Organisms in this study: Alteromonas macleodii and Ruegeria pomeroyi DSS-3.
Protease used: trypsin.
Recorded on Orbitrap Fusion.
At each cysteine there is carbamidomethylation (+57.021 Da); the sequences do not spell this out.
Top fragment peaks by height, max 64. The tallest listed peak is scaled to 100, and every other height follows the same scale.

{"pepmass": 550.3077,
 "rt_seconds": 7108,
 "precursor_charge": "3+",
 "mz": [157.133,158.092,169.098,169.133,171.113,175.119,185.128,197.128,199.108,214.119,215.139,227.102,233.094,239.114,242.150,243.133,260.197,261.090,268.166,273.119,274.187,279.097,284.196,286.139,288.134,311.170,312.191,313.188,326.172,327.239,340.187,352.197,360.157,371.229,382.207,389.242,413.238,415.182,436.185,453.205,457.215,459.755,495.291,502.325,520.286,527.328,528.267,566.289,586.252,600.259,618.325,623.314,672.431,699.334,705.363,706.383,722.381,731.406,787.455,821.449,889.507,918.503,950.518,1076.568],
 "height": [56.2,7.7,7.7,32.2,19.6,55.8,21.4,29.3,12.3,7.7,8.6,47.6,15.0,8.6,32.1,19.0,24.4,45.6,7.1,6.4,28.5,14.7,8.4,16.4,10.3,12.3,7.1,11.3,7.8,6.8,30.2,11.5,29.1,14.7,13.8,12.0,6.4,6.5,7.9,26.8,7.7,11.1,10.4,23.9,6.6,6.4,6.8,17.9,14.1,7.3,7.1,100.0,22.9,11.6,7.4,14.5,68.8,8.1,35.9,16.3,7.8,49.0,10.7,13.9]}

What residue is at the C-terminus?
Arginine, symbol R.

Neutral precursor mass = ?
It comes to 1647.901 Da, via (m/z − 1.00728) × 3.

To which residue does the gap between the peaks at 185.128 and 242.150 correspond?
With a residue mass of 57.021, glycine (G) matches the gap of 57.022.

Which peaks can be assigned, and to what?
175.119 y1; 453.205 y3; 566.289 y4; 623.314 y5; 722.381 y6; 821.449 y7; 918.503 y8; 459.755 y8++; 1076.568 y10; 185.128 b2; 242.150 b3; 731.406 b8; 158.092 y1-NH3; 273.119 y2-NH3; 436.185 y3-NH3; 157.133 a2; 169.098 internal-AP; 169.133 internal-PV-CO; 171.113 internal-IG; 197.128 internal-PV; 268.166 internal-APV; 279.097 internal-YD; 284.196 internal-IGL

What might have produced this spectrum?
- AIGLAFSAPVVGLYDR - 99%
Further peaks fit a co-eluting peptide: MEVPEIYDGIIEIK, 3+, precursor 550.29. Ions: 260.197 y2; 261.090 b2; 360.157 b3; 389.242 y3; 502.325 y4; 586.252 b5; 672.431 y6; 699.334 b6; 787.455 y7; 950.518 y8